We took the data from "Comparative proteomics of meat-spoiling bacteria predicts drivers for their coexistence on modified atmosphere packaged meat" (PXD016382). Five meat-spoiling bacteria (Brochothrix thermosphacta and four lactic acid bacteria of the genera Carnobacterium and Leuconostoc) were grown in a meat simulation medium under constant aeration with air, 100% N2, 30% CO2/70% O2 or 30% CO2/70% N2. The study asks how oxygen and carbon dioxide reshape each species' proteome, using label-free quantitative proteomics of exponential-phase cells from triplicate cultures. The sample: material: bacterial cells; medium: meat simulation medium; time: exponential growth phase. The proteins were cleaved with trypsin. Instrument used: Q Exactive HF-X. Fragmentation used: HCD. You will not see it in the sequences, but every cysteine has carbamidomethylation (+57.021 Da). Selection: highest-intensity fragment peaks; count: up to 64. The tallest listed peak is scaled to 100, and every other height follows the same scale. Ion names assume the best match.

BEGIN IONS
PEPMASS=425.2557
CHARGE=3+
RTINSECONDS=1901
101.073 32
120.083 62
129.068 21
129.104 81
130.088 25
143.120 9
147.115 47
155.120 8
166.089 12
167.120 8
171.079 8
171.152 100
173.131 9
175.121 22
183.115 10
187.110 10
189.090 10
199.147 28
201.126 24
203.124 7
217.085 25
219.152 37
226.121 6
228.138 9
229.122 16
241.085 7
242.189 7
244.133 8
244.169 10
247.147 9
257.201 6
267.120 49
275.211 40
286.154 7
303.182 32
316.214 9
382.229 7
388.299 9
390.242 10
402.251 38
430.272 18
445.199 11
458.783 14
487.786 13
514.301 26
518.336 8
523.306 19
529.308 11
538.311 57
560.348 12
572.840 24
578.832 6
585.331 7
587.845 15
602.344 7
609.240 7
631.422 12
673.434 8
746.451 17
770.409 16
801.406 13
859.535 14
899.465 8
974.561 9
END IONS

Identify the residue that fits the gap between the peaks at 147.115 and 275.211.
The interval measures 128.096 and matches lysine (K), residue mass 128.095.

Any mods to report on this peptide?
Modifications to report: none.

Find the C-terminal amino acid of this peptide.
Lysine, K.

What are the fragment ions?
147.115 -> y(1), 275.211 -> y(2), 390.242 -> y(3), 518.336 -> y(4), 631.422 -> y(5), 316.214 -> y(5) 2+, 746.451 -> y(6), 859.535 -> y(7), 430.272 -> y(7) 2+, 974.561 -> y(8), 487.786 -> y(8) 2+, 538.311 -> y(9) 2+, 587.845 -> y(10) 2+, 199.147 -> b(2), 129.104 -> y(1)-H2O, 130.088 -> y(1)-NH3, 257.201 -> y(2)-H2O, 187.110 -> y(3)-NH3 2+, 529.308 -> y(9)-H2O 2+, 171.152 -> a(2), 445.199 -> internal TDLD

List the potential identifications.
VVTDLDLKDKK
Reliability: very strong
Probable co-eluting peptide: GAVEDKLGDIKK/3 at m/z 424.92, with 129.068 -> b(2), 228.138 -> b(3), 388.299 -> y(3), 560.348 -> y(5), 673.434 -> y(6)